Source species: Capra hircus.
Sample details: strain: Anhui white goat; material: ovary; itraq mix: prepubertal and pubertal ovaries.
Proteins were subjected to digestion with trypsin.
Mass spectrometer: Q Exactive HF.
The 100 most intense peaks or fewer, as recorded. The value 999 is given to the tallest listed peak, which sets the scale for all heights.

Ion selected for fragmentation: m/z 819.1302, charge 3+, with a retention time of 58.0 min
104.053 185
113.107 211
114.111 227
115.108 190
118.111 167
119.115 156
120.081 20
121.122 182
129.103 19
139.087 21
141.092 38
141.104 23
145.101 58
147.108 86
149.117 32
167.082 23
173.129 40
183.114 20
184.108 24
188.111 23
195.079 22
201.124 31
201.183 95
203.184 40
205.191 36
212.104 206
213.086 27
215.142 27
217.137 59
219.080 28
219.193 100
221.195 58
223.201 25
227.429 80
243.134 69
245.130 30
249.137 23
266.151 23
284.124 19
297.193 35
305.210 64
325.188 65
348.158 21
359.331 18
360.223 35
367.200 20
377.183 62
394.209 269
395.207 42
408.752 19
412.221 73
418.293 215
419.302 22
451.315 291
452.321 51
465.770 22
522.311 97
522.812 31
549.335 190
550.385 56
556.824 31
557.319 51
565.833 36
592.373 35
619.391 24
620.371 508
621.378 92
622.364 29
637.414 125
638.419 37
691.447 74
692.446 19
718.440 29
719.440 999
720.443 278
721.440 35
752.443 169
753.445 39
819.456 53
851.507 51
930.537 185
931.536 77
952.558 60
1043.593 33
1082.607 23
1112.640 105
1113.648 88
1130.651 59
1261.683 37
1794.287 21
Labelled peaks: 451.315 = y(1) | 550.385 = y(2) | 637.414 = y(3) | 752.443 = y(4) | 851.507 = y(5) | 952.558 = y(6) | 418.293 = b(1) | 549.335 = b(2) | 620.371 = b(3) | 719.440 = b(4) | 930.537 = b(6) | 1130.651 = b(8) | 1261.683 = b(9) | 1112.640 = b(8)-H2O | 592.373 = a(3) | 691.447 = a(4) | 173.129 = internal LS-CO | 183.114 = internal LS-H2O | 184.108 = internal PN-CO | 201.124 = internal LS | 212.104 = internal PN | 217.137 = internal ML-CO | 219.080 = internal SM | 243.134 = internal LE | 245.130 = internal ML | 325.188 = internal PNL | 104.053 = imm(M) | 305.210 = tag ion | 113.107 = tag reporter | 114.111 = tag reporter | 115.108 = tag reporter | 118.111 = tag reporter | 119.115 = tag reporter | 121.122 = tag reporter | 452.321 = y(1) isotope | 621.378 = b(3) isotope | 638.419 = y(3) isotope | 692.446 = a(4) isotope | 720.443 = b(4) isotope | 721.440 = b(4) 2nd isotope | 753.445 = y(4) isotope | 931.536 = b(6) isotope | 1113.648 = b(8)-H2O isotope
Suggested sequence: (itraq8)-LMAVPNLSMLETVDSVK(itraq8)
Confidence: 0.99
Molecular formula: C94[13C]14H187N25[15N]2O32S2 | Intensity explained: 74% | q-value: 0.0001 | Protein: Pyridoxal phosphate homeostasis protein (PLPBP, A0A452FU89) | Position in protein: 105-121 | Taxon: Capra hircus | Residues whose order the peaks leave open: P5-N6, L7-S8, L10-E11